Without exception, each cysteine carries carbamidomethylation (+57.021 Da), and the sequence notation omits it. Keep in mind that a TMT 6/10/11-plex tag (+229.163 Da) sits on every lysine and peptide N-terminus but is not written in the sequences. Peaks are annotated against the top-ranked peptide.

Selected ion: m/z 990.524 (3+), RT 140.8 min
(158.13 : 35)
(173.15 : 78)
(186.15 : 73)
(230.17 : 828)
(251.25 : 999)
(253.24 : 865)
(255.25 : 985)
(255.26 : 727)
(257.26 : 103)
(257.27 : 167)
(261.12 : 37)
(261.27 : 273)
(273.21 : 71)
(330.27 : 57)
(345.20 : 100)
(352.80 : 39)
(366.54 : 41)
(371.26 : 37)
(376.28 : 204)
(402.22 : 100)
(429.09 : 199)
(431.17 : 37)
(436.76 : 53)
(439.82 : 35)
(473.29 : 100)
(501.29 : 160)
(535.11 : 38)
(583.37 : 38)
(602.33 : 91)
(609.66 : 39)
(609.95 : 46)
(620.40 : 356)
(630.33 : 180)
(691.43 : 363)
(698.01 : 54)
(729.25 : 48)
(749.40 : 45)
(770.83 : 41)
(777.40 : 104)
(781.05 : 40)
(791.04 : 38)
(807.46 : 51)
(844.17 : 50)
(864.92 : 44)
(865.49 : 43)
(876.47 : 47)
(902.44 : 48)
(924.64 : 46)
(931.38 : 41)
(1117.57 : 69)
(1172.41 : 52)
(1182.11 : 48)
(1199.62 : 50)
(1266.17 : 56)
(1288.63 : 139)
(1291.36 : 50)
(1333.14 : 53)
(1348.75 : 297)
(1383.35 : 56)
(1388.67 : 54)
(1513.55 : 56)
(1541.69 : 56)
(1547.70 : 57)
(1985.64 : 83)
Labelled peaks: y1 at 376.28 | y3 at 620.40 | y4 at 691.43 | b1 at 345.20 | b2 at 402.22 | b3 at 501.29 | b4 at 630.33 | b5 at 777.40 | b6 at 876.47 | b8 at 1348.75 | b19-H2O++ at 1288.63 | a3 at 473.29 | a4 at 602.33 | a5 at 749.40 | whole tag at 230.17
Peptide call: DGVEFVDKPYYTAGYDAPFK, confident, 99%
Elemental formula: C132[13C]12H208N25[15N]3O39 | Theoretical neutral mass: 2968.5467 Da | Explained intensity: 33% | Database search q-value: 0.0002 | Protein match: Heme binding protein 2 (A0A3Q2G4X8) | Species: Cyprinodon variegatus | Residues the ladder does not order: D7-K8, P9-D16, P18-F19

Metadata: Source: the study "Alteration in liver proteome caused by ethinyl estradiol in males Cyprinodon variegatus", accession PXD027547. Sample species: Cyprinodon variegatus. Experimental condition: run type: fraction series; material: liver; sex: male; TMT mix: 5 ethinyl estradiol 100 ng/L pools and 5 solvent control (DMSO) pools; time: 7 days exposure. Digestion was done with trypsin. The instrument in this experiment was LTQ Orbitrap Elite.